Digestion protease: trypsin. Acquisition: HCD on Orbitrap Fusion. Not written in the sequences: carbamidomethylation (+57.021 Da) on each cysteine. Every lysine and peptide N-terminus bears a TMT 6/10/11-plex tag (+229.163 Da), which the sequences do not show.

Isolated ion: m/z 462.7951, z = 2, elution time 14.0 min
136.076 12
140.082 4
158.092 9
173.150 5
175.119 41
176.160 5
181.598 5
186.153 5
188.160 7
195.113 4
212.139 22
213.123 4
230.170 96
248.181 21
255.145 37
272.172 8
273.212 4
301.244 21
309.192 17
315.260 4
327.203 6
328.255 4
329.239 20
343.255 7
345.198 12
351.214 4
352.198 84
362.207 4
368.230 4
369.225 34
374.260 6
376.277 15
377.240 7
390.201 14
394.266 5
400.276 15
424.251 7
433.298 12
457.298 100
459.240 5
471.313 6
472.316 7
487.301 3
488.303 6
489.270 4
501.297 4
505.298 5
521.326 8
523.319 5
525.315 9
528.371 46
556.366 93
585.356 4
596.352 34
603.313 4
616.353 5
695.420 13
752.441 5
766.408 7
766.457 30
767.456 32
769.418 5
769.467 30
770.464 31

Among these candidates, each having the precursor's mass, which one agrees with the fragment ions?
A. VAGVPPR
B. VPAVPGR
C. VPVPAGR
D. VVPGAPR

A; VAGVPPR. The b and y ions that match come to 9 for A, 3 for B, 3 for C and 4 for D.

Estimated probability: 99%
Ions assigned: 457.298 (b3+), 230.170 (whole tag), 556.366 (b4+), 352.198 (y3-NH3+), 528.371 (a4+), 175.119 (y1+), 255.145 (y2-NH3+), 369.225 (y3+), 596.352 (y6+), 301.244 (a1+), 329.239 (b1+), 400.276 (b2+), 525.315 (y5+), 158.092 (y1-NH3+), 272.172 (y2+), 351.214 (y3-H2O+), 195.113 (PP internal)